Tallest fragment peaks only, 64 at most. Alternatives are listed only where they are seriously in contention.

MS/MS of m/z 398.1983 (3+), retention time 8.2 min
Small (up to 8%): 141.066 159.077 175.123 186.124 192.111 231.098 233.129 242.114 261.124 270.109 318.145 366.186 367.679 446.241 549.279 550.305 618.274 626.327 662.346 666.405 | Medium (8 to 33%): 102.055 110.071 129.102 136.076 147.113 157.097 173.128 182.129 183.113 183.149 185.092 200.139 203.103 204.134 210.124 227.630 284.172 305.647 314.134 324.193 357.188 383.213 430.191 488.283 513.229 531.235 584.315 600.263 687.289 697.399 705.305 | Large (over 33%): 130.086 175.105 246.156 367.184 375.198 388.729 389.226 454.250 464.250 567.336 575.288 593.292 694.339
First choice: KGEDTSSIEAR
Estimated confidence: 99%
Modified residues: none
Precursor mass error: -0.1 ppm
Backbone bonds with an ion: 7 of 10
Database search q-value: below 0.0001
Order not fixed by the main ion series: K1-G2, E3-D4, A10-R11
Peak annotations: y3 (375.198) | y2 (246.156) | y4 (488.283) | b7 (705.305) | b5-18 (513.229) | b4 (430.191) | b5 (531.235) | b6-18 (600.263) | b7-18 (687.289) | y3-18 (357.188) | immonium E (102.055) | b2 (186.124) | y6 (662.346) | b6 (618.274)

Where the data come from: Organism: Akkermansia muciniphila ATCC BAA-835. Conditions of this sample: strain: MucT (ATCC BAA-835); material: cells; medium: basal medium; treatment: vehicle control; time: 12 h. The proteins were cleaved with trypsin. Spectra from Orbitrap Exploris 480, fragmentation method HCD.